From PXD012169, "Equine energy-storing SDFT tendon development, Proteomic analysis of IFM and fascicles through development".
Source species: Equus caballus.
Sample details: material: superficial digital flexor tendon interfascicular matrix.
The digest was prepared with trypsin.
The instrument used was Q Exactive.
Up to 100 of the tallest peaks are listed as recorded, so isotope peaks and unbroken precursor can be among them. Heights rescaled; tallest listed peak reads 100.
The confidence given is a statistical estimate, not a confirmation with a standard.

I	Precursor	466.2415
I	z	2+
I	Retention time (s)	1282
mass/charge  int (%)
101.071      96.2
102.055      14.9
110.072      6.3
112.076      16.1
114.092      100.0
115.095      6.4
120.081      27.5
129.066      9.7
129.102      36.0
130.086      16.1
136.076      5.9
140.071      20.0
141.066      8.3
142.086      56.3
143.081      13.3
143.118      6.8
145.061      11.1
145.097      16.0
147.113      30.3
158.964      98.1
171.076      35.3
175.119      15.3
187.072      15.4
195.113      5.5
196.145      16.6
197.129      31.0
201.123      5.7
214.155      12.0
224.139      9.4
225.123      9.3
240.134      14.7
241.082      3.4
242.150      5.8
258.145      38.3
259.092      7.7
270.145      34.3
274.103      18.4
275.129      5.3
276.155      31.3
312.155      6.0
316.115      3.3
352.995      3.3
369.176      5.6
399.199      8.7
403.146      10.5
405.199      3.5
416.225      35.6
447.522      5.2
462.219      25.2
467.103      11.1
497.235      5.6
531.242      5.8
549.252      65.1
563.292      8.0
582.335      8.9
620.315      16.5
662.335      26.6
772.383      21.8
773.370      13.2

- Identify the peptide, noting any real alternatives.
  (ac)-VQLSGEEK, firm, 99%

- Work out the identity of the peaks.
  imm. Q 101.071, imm. E 102.055, a_1 114.092, a_1 isotope 115.095, y_1-H2O 129.102, y_1-NH3 130.086, b_1 142.086, int. SG 145.061, y_1 147.113, int. GE 187.072, int. LS 201.123, int. EE-H2O 241.082, a_2 242.150, y_2-H2O 258.145, int. EE 259.092, b_2 270.145, int. SGE 274.103, y_5++ 275.129, y_2 276.155, int. GEE 316.115, int. SGEE 403.146, y_3 405.199, y_4 462.219, y_5-H2O 531.242, y_5 549.252, y_6 662.335, y_7-H2O 772.383, y_7-NH3 773.370

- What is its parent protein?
  Hemoglobin subunit beta (HBB, P02062), residues 1 to 8; number of other genes with the same peptide: 1.